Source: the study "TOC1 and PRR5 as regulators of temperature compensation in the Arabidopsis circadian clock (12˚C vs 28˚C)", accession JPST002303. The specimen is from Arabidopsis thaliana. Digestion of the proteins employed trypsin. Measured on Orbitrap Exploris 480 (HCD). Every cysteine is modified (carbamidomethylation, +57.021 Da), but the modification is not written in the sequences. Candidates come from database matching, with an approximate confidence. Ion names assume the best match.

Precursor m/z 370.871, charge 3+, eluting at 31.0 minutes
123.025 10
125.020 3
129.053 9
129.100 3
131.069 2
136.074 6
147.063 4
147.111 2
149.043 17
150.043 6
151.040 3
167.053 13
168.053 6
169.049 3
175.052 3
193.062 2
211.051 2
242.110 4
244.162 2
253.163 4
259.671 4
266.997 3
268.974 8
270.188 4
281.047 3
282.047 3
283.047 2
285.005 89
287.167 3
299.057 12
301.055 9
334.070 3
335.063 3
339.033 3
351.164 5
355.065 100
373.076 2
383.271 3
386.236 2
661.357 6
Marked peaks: 147.111 [y1], 351.164 [y3], 270.188 [b2], 383.271 [b3], 661.357 [b5], 129.100 [y1-H2O], 287.167 [y3-CH4SO], 386.236 [y4-CH4SO], 253.163 [b2-NH3], 136.074 [Imm-Y]
Top candidate: IRIYDVGM(+15.99)K (prob. 90%)
Modified residues: oxidation on M8 | Molecular formula: C49H83N13O14S | Matched intensity: 10% | Backbone bonds with an ion: 5 of 8 | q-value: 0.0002 | Precursor neutral mass: 1109.591 Da | Order not shown by the fragments: I1-R2, Y4-D5, G7-M8